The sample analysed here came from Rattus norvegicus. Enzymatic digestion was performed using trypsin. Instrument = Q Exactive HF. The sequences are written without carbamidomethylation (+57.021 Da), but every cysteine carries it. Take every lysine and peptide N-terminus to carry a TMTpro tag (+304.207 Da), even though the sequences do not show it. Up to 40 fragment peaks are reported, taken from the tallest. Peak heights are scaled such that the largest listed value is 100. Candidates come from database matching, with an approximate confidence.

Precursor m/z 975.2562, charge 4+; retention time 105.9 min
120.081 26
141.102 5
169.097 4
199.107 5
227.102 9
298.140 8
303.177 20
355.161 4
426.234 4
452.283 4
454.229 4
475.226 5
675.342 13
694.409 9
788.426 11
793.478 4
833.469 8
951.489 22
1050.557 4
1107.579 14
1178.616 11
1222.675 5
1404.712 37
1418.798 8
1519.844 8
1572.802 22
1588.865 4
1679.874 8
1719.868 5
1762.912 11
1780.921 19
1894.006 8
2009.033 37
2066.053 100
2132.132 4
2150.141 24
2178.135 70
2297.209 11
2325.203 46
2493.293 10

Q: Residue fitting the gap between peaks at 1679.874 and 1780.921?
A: The difference is 101.047, which corresponds to threonine (T), residue mass 101.048.

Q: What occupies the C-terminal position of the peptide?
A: Arginine (R)

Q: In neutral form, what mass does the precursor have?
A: It is 3896.996 Da, since (m/z − 1.00728) × 4 gives that value.

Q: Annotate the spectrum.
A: 120.08 [imm F]; 141.10 [internal PA-CO]; 169.10 [internal PA]; 199.11 [internal PE-CO]; 227.10 [internal PE]; 298.14 [internal APE]; 303.18 [y(2)]; 355.16 [internal PEAG]; 452.28 [b(1)]; 454.23 [internal PEAGV]; 475.23 [y(4)]; 675.34 [y(6)]; 694.41 [b(3)]; 788.43 [y(7)]; 793.48 [b(4)]; 951.49 [y(8)]; 1050.56 [y(9)]; 1107.58 [y(10)]; 1178.62 [y(11)]; 1222.68 [b(8)]; 1404.71 [y(13)]; 1418.80 [b(10)]; 1519.84 [b(11)]; 1572.80 [y(15)]; 1679.87 [b(12)]; 1719.87 [y(16)]; 1762.91 [b(13)-H2O]; 1780.92 [b(13)]; 1894.01 [b(14)]; 2009.03 [b(15)]; 2066.05 [b(16)]

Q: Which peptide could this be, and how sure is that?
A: FLEVGSERPVTCTLDGLFPAPEAGVYLSLGDQR (very strong, 99%)

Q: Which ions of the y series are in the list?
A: y2, y4, y6, y7, y8, y9, y10, y11, y13, y15 and y16.

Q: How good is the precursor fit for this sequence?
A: The theoretical value, m/z 975.2559, yields a relative error of +0.3 ppm.

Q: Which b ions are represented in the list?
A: b1, b3, b4, b8, b10, b11, b12, b13, b14, b15 and b16.

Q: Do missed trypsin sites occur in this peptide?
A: None.